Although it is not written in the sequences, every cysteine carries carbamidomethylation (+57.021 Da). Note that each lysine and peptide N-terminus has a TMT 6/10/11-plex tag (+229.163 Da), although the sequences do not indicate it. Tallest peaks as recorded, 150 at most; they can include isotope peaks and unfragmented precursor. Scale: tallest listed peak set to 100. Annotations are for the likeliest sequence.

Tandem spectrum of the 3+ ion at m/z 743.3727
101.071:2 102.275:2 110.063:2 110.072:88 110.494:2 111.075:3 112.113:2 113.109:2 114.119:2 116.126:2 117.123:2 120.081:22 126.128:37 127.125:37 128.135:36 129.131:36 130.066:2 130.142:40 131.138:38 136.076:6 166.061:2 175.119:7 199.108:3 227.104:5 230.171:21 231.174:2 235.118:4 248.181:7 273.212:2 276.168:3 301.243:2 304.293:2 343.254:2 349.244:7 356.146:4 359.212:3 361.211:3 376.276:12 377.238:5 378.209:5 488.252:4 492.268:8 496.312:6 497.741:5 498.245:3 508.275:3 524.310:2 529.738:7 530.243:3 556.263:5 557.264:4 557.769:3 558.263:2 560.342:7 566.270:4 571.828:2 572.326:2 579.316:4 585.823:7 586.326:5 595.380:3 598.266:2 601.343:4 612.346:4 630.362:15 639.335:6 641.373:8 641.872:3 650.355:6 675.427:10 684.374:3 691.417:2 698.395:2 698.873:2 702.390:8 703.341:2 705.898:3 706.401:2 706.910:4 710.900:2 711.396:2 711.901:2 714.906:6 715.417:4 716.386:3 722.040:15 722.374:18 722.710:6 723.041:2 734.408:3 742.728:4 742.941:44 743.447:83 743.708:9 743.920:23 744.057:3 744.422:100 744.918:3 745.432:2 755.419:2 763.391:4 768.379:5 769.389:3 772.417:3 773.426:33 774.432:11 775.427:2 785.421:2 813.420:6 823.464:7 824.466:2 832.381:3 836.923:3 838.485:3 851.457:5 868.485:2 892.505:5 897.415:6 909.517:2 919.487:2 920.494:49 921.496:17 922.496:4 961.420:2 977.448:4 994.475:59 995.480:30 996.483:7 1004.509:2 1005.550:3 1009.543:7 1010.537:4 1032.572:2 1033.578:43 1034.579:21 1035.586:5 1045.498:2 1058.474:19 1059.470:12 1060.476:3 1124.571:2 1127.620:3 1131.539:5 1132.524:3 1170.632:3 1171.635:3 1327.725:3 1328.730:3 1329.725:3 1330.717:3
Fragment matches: {"175.119": "y1", "556.263": "y4", "703.341": "y5", "832.381": "y6", "961.420": "y7", "1058.474": "y8", "529.738": "y8++", "598.266": "y9++", "359.212": "b1", "488.252": "b2", "601.343": "b3", "702.390": "b4", "773.426": "b5", "920.494": "b6", "1033.578": "b7", "1170.632": "b8", "585.823": "b8++", "698.873": "b10++", "763.391": "b11++", "836.923": "b12++", "492.268": "y4-CH4SO", "639.335": "y5-CH4SO", "768.379": "y6-CH4SO", "994.475": "y8-CH4SO", "497.741": "y8-CH4SO++", "1131.539": "y9-CH4SO", "566.270": "y9-CH4SO++", "684.374": "b4-H2O", "755.419": "b5-H2O", "745.432": "a5", "892.505": "a6", "722.040": "precursor-CH4SO+++", "199.108": "int PE-CO", "227.104": "int PE", "235.118": "int HP", "356.146": "int PEE", "110.072": "H immonium", "120.081": "F immonium", "230.171": "intact tag", "126.128": "reporter", "127.125": "reporter", "128.135": "reporter", "129.131": "reporter", "130.142": "reporter", "131.138": "reporter", "111.075": "H immonium isotope", "231.174": "intact tag isotope", "498.245": "y8-CH4SO++ isotope", "530.243": "y8++ isotope", "586.326": "b8++ isotope", "722.374": "precursor-CH4SO+++ isotope", "722.710": "precursor-CH4SO+++ 2nd isotope", "723.041": "precursor-CH4SO+++ 3rd isotope", "769.389": "y6-CH4SO isotope", "774.432": "b5 isotope", "921.496": "b6 isotope", "922.496": "b6 2nd isotope", "995.480": "y8-CH4SO isotope", "996.483": "y8-CH4SO 2nd isotope", "1034.579": "b7 isotope", "1035.586": "b7 2nd isotope", "1059.470": "y8 isotope", "1060.476": "y8 2nd isotope", "1171.635": "b8 isotope"}
ID: EELTAFLHPEEFPHM(ox)R [0.99]
Modifications: oxidation on M15
Theoretical neutral mass: 2227.0935 Da
Cleavages seen: 13 of 15
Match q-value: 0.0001
Order not fixed by the main ion series: P13-M15

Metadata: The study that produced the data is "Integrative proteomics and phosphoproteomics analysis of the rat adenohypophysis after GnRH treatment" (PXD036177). Organism of origin: Rattus norvegicus. Digestion protease: trypsin. The spectra come from Q Exactive HF, and fragmentation was by HCD.